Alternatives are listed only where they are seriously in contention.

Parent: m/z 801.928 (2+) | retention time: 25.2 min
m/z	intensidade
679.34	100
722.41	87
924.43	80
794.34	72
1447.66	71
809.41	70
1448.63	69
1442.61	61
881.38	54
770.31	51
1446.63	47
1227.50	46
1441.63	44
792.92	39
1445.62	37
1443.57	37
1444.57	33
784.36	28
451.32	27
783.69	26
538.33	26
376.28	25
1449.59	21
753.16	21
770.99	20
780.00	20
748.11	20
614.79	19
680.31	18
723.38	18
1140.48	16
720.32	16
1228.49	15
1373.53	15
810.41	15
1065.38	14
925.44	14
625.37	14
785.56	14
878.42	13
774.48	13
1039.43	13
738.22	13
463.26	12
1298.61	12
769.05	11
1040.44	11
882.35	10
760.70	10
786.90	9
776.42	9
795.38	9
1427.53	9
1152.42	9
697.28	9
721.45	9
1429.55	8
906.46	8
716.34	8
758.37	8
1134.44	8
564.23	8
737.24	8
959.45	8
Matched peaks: y1 +K(tmtpro) 451.32; y2 +S 538.33; y3 +S 625.37; y4 +P 722.41; y5 +S 809.41; y6 +N(deam) 924.43; y7 +D 1039.43; y8 +T 1140.48; y9 +S 1227.50; b1 +(tmtpro)-A 376.28; b2 +S 463.26; b3 +T 564.23; b4 +D 679.34; b5 +N(deam) 794.34; b6 +S 881.38; b8 +PS 1065.38; b9 +S 1152.42; y6-H2O 906.46; b5-H2O 776.42; b9-H2O 1134.44; parent-H2O++ 792.92; b4 isotope 680.31; y4 isotope 723.38; b5 isotope 795.38; y5 isotope 810.41; b6 isotope 882.35; y6 isotope 925.44; y7 isotope 1040.44; y9 isotope 1228.49
Call: (tmtpro)-ASTDN(deam)SPSSK(tmtpro)
Probability: 0.99
Modified residues: a TMTpro tag on the N-terminus, deamidation on N5 and a TMTpro tag on K10 | Theoretical neutral mass: 1601.8394 Da | Share of listed intensity explained: 51% | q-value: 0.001 | Protein: Neuromodulin (GAP43, P17677) | Protein's organism: Homo sapiens | Precursor neutral mass: 1601.841 Da | Order taken from the database: none

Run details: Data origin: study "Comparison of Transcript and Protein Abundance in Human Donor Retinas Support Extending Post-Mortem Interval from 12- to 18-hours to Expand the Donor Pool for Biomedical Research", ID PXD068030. Source organism: Homo sapiens. Enzyme: trypsin. Setup: Orbitrap Eclipse, CID. The fragment scans are low resolution (about ±0.5 m/z).